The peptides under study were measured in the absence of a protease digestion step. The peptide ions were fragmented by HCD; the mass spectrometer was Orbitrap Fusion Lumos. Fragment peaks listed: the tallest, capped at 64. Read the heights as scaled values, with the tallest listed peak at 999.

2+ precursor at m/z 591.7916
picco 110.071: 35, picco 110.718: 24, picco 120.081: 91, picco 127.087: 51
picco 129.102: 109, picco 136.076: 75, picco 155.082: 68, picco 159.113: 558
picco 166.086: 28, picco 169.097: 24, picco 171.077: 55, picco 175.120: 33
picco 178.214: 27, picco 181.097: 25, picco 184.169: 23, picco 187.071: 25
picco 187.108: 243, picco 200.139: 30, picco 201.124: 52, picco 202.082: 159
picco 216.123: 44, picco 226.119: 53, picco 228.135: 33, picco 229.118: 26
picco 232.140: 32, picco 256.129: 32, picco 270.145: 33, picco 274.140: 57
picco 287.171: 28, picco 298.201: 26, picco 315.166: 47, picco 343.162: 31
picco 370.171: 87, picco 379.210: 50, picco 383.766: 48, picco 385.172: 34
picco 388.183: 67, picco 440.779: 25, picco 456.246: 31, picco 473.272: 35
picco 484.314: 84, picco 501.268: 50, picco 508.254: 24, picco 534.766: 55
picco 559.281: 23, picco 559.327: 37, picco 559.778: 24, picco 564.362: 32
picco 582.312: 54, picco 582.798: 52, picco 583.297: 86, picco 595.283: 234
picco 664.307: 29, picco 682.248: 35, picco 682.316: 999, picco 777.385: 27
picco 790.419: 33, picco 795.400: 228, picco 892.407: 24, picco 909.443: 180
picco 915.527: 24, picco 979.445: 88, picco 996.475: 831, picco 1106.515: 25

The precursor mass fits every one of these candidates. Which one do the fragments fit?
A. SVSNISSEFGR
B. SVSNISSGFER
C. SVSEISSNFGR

The answer is A. Ion types: b and y; matched: 13 for A, 11 for B and 7 for C.

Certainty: 0.99
Assignments: immonium F = 120.081, a2 = 159.113, b2-H2O = 169.097, y1 = 175.120, b2 = 187.108, internal-NI-CO = 200.139, internal-IS = 201.124, internal-SN = 202.082, internal-NI = 228.135, y2 = 232.140, b3-H2O = 256.129, b3 = 274.140, internal-SNI = 315.166, b4-H2O = 370.171, y3 = 379.210, b4 = 388.183, a5 = 473.272, b5 = 501.268, y4 = 508.254, y5 = 595.283, y6-H2O = 664.307, y6 = 682.316, y7-H2O = 777.385, y7 = 795.400, y8 = 909.443, y9-NH3 = 979.445, y9 = 996.475